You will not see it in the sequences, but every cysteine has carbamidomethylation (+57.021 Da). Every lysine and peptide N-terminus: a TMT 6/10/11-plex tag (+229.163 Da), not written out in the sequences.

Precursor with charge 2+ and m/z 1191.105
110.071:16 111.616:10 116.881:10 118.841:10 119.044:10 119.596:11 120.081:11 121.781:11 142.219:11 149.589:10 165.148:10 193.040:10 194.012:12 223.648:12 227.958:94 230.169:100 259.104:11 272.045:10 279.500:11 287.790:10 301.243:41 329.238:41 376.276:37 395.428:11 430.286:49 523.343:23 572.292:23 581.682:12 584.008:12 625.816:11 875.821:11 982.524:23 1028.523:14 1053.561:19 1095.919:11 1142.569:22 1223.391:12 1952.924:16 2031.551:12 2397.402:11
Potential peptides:
#1 VTPGWEENWAGCLEFK, high, 99%
Cleavages seen: 8 of 15 | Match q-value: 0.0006 | Protein: Glutathione S-transferase D1 (GstD1, P20432)
Peak annotations:
376.276 y1
523.343 y2
982.524 y6
1053.561 y7
329.238 b1
430.286 b2
1028.523 b7
1142.569 b8
301.243 a1
120.081 Imm-F
230.169 whole tag

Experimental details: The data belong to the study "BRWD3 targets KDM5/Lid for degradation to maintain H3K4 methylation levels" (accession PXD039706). The sample was obtained from Drosophila melanogaster. The proteins had been digested by trypsin. The instrument in this experiment was Orbitrap Fusion; ions were fragmented by HCD.